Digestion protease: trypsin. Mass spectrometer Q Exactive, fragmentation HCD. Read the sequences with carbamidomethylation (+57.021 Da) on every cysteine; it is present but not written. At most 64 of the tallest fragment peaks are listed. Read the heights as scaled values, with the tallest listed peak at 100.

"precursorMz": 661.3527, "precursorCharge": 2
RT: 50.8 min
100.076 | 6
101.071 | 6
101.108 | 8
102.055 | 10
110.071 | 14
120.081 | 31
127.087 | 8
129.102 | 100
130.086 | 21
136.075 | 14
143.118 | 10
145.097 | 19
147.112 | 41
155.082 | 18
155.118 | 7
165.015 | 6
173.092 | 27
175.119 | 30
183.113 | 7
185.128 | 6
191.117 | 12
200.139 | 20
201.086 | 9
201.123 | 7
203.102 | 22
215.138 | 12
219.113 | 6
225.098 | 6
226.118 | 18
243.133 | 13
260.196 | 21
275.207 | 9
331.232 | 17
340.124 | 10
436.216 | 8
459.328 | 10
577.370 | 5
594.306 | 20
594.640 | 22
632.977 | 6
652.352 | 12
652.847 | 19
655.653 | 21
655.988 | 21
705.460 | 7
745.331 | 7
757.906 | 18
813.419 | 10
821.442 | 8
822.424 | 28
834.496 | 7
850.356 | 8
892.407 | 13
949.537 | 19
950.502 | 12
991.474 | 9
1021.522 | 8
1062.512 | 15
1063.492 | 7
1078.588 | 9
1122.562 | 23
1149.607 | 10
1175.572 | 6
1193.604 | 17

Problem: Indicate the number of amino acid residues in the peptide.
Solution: Its length is 12 residues.

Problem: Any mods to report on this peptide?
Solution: Modified: yes (deamidation on N5).

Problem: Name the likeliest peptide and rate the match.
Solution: TAAEN[+0.9840]EFVALKK, probability 0.99

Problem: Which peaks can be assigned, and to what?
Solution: y1-H2O 129.102, y1 147.112, imm. F 120.081, b2 173.092, y1-NH3 130.086, a2 145.097, parent-NH3++ 652.847, y8 949.537, b3-H2O 226.118, b2-H2O 155.082, parent-H2O++ 652.352, y4 459.328, imm. E 102.055, y10 1149.607, y9 1078.588, y2 275.207, imm. K 101.108, y7 834.496, y6 705.460, b11 1175.572

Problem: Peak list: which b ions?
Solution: b2 and b11.

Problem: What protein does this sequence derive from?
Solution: Keratin, type II cytoskeletal 75 (KRT75, O95678), residues 247 to 258.

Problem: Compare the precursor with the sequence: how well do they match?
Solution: Calc. m/z 661.3535, error -1.3 ppm.

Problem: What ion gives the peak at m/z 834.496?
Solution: Peak m/z 834.496 -> y7: the last 7 residues (EFVALKK), charge 1+.